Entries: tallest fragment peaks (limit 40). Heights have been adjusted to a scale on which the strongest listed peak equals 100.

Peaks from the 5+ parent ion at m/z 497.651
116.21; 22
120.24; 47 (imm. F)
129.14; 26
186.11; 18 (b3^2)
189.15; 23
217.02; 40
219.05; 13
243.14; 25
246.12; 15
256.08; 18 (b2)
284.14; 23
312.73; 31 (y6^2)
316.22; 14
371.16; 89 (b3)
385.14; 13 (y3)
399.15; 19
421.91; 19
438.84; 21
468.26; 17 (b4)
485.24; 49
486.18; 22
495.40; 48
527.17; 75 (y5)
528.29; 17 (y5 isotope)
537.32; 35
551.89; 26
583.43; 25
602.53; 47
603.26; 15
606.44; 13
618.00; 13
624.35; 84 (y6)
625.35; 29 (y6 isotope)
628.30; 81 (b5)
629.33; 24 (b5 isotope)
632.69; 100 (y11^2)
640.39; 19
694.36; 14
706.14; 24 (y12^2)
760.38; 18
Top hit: RVDPC(+57.02)MSEVFPWDKIPAAHTK
Conf.: 99%
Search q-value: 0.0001; Protein match: Alcohol dehydrogenase (adhA, Q49134); Position in protein: 375-395; Measured neutral mass: 2483.219 Da

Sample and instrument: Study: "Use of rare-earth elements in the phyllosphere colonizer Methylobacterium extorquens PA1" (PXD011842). The sample under study is from Methylorubrum extorquens PA1. The sample: strain: PA1; material: bacterial cells; setting: in planta (Arabidopsis thaliana phyllosphere). Peptides were generated by digestion with trypsin. The instrument in this experiment was Orbitrap Fusion; ions were fragmented by HCD. Low-resolution MS/MS; allow 0.5 m/z on fragment masses.